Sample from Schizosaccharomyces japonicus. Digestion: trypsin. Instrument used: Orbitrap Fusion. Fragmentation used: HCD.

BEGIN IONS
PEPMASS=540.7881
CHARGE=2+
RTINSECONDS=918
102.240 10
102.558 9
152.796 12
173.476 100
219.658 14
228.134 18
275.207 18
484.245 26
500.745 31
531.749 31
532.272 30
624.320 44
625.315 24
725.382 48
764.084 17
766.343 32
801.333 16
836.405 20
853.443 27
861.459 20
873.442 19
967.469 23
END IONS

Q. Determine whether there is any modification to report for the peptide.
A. No, none to report.

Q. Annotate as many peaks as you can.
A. 228.134 b2, 275.207 y2, 484.245 y8 2+, 532.272 parent-NH3 2+, 725.382 y6, 853.443 y7

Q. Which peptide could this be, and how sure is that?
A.
  LNQTSFDKK - 0.99

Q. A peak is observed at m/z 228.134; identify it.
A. The identity of the m/z 228.134 peak is b2: the first 2 residues (LN), charge 1+.